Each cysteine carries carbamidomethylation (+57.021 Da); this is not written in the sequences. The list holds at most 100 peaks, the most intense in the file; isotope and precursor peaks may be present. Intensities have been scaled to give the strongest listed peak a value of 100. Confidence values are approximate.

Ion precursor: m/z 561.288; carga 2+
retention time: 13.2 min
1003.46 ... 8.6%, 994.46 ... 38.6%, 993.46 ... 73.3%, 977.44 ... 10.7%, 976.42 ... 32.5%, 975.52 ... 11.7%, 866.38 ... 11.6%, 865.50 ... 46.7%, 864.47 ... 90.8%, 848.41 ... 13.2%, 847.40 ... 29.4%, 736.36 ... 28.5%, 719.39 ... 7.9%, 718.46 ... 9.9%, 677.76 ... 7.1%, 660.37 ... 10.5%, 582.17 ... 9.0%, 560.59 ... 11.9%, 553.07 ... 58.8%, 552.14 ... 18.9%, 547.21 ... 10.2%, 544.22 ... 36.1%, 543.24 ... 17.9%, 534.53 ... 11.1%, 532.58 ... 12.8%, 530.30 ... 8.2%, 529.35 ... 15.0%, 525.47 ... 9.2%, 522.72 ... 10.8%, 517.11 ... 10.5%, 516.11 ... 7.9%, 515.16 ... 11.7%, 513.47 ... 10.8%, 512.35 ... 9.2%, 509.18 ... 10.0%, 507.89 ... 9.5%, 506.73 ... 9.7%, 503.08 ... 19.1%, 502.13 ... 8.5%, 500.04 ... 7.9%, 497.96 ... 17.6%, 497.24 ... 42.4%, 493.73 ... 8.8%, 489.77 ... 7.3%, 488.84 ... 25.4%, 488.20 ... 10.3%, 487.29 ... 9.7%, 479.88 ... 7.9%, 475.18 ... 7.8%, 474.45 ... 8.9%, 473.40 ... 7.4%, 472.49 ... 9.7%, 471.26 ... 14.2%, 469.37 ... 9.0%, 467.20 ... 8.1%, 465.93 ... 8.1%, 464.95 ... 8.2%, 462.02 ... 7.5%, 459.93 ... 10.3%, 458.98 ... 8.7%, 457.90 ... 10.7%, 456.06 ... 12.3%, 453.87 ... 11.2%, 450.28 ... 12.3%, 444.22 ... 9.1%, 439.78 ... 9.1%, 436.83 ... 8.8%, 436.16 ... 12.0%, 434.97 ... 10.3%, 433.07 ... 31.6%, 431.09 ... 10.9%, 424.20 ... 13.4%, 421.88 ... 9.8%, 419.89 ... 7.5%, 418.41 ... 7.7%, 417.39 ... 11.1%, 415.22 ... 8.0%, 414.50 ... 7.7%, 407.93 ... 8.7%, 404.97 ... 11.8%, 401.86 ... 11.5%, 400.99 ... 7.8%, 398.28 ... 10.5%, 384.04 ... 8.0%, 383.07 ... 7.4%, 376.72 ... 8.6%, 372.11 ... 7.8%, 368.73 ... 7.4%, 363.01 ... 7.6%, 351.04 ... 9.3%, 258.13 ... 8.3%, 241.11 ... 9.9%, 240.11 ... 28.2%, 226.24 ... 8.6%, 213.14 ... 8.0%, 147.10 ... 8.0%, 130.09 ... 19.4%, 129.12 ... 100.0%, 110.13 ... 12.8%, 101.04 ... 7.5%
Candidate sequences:
1. KEGFNRENK (95%)
Modified residues: none
Molecular formula: C47H76N16O16
Bonds covered: 4 of 8
Protein match: ATP-dependent RNA helicase DDX42 (Ddx42, Q810A7)
Organism: Mus musculus
Order not fixed by the main ion series: G3-F4, N5-N8
Matched peaks:
101.04 a1
129.12 y1-18
147.10 y1
240.11 b2-18
258.13 b2
372.11 y3-18
433.07 y7^2+
444.22 b4-18
497.24 y8^2+
552.14 parent-18^2+
660.37 y5
864.47 y7
865.50 y7 M+1
975.52 b8
993.46 y8
994.46 y8 M+1

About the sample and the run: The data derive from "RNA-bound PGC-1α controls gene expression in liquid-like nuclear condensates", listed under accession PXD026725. This one is from Mus musculus. Cleaved with trypsin. Fragment masses are of low resolution, good to about 0.5 m/z.